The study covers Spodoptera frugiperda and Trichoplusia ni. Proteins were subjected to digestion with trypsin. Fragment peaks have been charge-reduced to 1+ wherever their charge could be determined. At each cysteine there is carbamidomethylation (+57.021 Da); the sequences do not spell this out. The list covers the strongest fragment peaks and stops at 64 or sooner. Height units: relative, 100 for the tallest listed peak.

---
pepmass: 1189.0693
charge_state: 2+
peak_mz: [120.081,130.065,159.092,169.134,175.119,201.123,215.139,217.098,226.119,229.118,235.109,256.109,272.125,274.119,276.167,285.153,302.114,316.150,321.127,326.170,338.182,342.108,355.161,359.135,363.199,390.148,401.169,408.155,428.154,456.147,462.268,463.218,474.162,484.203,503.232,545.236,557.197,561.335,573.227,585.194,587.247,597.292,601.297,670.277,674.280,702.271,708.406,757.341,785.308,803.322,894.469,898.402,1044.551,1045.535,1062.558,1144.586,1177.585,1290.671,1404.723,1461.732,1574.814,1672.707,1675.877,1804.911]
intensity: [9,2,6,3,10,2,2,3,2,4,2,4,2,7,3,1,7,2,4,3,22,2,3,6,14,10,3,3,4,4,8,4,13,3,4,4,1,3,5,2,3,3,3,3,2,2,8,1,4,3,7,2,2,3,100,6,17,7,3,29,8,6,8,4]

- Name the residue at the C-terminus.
  That is arginine (R).

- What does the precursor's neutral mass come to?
  Evaluating 2 × (m/z − 1.00728) gives 2376.124 Da.

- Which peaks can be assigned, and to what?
  175.119 -> y1+ +R, 276.167 -> y2+ +T, 363.199 -> y3+ +S, 462.268 -> y4+ +V, 561.335 -> y5+ +V, 708.406 -> y6+ +F, 894.469 -> y8+ +GE, 1062.558 -> y10+ +PA, 1177.585 -> y11+ +D, 1290.671 -> y12+ +L, 1404.723 -> y13+ +N, 1461.732 -> y14+ +G, 1574.814 -> y15+ +L, 1675.877 -> y16+ +T, 1804.911 -> y17+ +E, 302.114 -> b2+ +N(+0.98)W, 359.135 -> b3+ +G, 474.162 -> b4+ +D, 573.227 -> b5+ +V, 702.271 -> b6+ +E, 803.322 -> b7+ +T, 1044.551 -> y10-H2O+, 1045.535 -> y10-NH3+, 342.108 -> b3-NH3+, 456.147 -> b4-H2O+, 785.308 -> b7-H2O+, 898.402 -> b8-H2O+, 274.119 -> a2+, 545.236 -> a5+, 674.280 -> a6+, 201.123 -> internal VE-CO, 215.139 -> internal TL, 226.119 -> internal PAG, 229.118 -> internal VE, 272.125 -> internal GDV, 326.170 -> internal LDP, 355.161 -> internal PAGE, 401.169 -> internal GDVE, 601.297 -> internal PAGEFV, 120.081 -> Imm-F, 159.092 -> Imm-W

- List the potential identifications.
  N(+0.98)WGDVETLGNLDPAGEFVVSTR
Match confidence: 98%
Also possible: nothing close

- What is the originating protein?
  arginine kinase (LOC118269617, A0A9R0DWE2, Spodoptera frugiperda), residues 144 to 165; the same sequence is also encoded elsewhere (other genes: 2).

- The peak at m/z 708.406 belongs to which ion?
  m/z 708.406: y6+, the last 6 residues (FVVSTR), charge 1+.

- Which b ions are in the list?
  b2, b3, b4, b5, b6 and b7.

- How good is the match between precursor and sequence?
  The mass error is +0.3 ppm, as the calculated m/z is 1189.0690.